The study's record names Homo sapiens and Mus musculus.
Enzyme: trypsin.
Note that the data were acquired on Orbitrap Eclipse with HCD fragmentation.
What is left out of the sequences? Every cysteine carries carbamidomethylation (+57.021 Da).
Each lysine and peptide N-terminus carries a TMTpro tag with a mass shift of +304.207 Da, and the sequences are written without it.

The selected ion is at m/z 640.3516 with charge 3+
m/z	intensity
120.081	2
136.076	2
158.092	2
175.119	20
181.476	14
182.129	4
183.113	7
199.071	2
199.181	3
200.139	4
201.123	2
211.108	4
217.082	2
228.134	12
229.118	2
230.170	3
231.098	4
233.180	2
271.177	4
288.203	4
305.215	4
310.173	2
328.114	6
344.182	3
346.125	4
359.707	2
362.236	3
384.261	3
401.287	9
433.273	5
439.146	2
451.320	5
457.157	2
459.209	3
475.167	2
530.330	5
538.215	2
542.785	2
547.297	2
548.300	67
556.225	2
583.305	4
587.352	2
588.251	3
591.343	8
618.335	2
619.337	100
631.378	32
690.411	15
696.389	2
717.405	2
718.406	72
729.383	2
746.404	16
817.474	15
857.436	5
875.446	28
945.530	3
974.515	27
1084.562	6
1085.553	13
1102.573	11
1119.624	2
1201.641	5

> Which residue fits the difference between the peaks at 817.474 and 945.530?
Gap: 128.056 | Match: glutamine (Q) | Residue mass: 128.059

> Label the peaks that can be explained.
* 175.119 = y1 +R
* 288.203 = y2 +I
* 401.287 = y3 +L
* 530.330 = y4 +E
* 631.378 = y5 +T
* 746.404 = y6 +D
* 875.446 = y7 +E
* 974.515 = y8 +V
* 1102.573 = y9 +Q
* 1201.641 = y10 +V
* 362.236 = b1 +G
* 433.273 = b2 +A
* 548.300 = b3 +D
* 619.337 = b4 +A
* 718.406 = b5 +V
* 817.474 = b6 +V
* 945.530 = b7 +Q
* 158.092 = y1-NH3
* 271.177 = y2-NH3
* 384.261 = y3-NH3
* 729.383 = y6-NH3
* 857.436 = y7-H2O
* 1084.562 = y9-H2O
* 1085.553 = y9-NH3
* 542.785 = y9-H2O++
* 591.343 = a4
* 690.411 = a5
* 199.071 = DT-H2O internal
* 200.139 = VQ-CO internal
* 201.123 = VE-CO internal
* 211.108 = VE-H2O internal
* 217.082 = DT internal
* 228.134 = VQ internal
* 229.118 = VE internal
* 231.098 = TE internal
* 328.114 = EDT-H2O internal
* 344.182 = TEL internal
* 346.125 = EDT internal
* 459.209 = DTEL internal
* 475.167 = EDTE internal
* 305.215 = intact tag

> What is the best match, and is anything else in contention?
  GADAVVQVEDTELIR	firm, 99%

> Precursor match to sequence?
The calculated value is m/z 640.3517, and the resulting error is -0.1 ppm.

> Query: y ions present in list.
y1, y2, y3, y4, y5, y6, y7, y8, y9 and y10.

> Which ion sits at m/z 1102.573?
The peak at m/z 1102.573 is y9: the last 9 residues (QVEDTELIR), charge 1+.